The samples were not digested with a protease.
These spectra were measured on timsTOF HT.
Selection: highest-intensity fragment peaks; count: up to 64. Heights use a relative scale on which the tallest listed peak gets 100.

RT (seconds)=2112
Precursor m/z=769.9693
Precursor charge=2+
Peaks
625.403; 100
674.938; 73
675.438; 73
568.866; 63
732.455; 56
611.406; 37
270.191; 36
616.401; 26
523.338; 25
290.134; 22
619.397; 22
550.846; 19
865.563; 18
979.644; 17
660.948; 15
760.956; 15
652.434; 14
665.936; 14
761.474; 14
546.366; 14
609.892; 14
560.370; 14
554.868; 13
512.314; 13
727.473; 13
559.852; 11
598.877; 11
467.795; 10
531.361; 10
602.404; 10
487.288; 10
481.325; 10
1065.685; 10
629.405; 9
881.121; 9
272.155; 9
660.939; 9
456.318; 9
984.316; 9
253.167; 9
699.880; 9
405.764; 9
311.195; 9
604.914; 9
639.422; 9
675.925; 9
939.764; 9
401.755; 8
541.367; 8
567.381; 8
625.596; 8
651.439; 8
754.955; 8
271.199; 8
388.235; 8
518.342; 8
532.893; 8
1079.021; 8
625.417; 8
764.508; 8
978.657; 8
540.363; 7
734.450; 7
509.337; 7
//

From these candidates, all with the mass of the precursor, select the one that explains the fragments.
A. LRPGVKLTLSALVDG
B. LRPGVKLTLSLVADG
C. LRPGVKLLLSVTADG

A
b and y ions matched: 12 for A, 10 for B and 7 for C.

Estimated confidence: near certain
Peak labels:
mz,ion
290.134,y3 +VDG
270.191,b2 +LR
523.338,b5 +PGV
651.439,b6 +K
764.508,b7 +L
865.563,b8 +T
978.657,b9 +L
1065.685,b10 +S
568.866,b11++ +A
625.403,b12++ +L
674.938,b13++ +V
732.455,b14++ +D
253.167,b2-NH3
559.852,b11-H2O++
616.401,b12-H2O++
665.936,b13-H2O++
760.956,prec-H2O++
456.318,internal KLTL
675.438,b13++ isotope